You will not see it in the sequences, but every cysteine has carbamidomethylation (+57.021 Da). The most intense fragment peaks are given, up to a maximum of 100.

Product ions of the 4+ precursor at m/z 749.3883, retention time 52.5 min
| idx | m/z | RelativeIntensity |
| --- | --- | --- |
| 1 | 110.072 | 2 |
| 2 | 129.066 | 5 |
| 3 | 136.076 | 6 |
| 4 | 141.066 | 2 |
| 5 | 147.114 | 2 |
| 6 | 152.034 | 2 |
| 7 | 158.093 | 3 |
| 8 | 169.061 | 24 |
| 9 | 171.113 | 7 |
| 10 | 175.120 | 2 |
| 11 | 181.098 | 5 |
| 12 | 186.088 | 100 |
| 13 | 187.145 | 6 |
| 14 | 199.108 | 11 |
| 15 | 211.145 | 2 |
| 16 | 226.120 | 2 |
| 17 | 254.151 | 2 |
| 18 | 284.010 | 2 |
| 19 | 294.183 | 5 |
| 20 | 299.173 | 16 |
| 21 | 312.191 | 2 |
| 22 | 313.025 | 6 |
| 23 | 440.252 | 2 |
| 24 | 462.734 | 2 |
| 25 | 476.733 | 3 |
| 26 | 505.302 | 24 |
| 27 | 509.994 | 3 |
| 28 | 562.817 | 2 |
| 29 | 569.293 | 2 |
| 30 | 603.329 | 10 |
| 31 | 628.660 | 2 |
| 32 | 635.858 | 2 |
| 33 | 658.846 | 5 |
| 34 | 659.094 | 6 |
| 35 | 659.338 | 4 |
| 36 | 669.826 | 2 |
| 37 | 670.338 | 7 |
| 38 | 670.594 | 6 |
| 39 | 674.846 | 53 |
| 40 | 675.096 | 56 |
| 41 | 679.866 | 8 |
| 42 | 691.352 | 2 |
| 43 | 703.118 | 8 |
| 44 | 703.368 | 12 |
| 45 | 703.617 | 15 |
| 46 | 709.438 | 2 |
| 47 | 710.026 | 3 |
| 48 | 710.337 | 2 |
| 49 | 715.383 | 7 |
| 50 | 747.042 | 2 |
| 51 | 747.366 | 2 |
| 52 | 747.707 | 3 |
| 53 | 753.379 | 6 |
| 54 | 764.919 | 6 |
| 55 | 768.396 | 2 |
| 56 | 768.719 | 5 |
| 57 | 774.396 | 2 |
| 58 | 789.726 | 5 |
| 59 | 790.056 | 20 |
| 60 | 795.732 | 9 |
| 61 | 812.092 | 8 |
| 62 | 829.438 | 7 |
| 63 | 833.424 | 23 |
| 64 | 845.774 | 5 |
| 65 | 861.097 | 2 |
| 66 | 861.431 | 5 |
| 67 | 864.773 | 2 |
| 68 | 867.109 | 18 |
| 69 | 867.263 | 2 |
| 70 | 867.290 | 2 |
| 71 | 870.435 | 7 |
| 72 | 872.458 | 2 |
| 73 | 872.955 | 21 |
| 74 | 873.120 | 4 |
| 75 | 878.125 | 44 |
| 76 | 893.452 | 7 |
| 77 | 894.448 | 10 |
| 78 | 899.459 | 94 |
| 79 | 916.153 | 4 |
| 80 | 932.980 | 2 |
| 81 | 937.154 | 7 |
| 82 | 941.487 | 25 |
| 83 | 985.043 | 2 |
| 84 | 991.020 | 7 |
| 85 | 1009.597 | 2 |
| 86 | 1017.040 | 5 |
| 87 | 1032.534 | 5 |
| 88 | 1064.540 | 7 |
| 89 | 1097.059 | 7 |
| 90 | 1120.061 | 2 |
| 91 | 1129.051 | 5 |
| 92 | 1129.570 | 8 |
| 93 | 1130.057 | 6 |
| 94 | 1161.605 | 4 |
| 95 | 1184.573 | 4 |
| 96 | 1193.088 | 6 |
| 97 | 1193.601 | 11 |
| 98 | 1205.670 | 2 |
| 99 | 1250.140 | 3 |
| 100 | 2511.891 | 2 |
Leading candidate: GQLPTIQEM[Oxidation]VHSEVAAYDSGRPGPLLGR (confidence 99%)
Modifications: oxidation on M9
Molecular formula: C129H208N38O42S
Monoisotopic mass: 2993.5029 Da
Matched intensity: 70%
Protein: TOX high mobility group box family member 2 (TOX2, Q96NM4)
Residues: 142-169
Protein's organism: Homo sapiens
Stretches of unproven order: G1-Q2, A16-Y17, S19-R21, P22-G27
Assigned peaks: b2 at 186.088 | y25^3+ at 899.459 | y25^4+ isotope at 675.096 | y25^4+ at 674.846 | y18^2+ at 941.487 | y10^2+ at 505.302 | b2-NH3 at 169.061 | y23^3+ at 833.424 | y17^2+ at 872.955 | y24^3+ at 867.109 | b3 at 299.173 | y26^4+ 2nd isotope at 703.617 | y26^4+ isotope at 703.368 | internal PT at 199.108 | y22^3+ at 795.732 | y26^4+ at 703.118 | y13^2+ at 679.866 | y20^2+ at 1064.540 | y26^3+ at 937.154 | y19^2+ at 991.020 | y21-CH4SO^2+ at 1097.059 | y14^2+ at 715.383 | y16^2+ at 829.438 | internal VA at 171.113 | y15^2+ at 764.919 | imm Y at 136.076 | y22^2+ at 1193.088 | internal PT-H2O at 181.098 | internal LPT-H2O at 294.183 | y20-CH4SO^2+ at 1032.534 | y21^2+ at 1129.051 | y22-NH3^2+ at 1184.573 | y20^3+ at 710.026 | a2 at 158.093 | internal LPT at 312.191 | y7 at 709.438 | internal QLPT at 440.252 | y11^2+ at 562.817 | imm H at 110.072 | internal PTIQE at 569.293 | internal LP at 211.145 | y18-NH3^2+ at 932.980 | y1 at 175.120 | y10 at 1009.597 | y21-H2O^2+ at 1120.061

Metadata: Species of origin: Homo sapiens. Frag. method: HCD.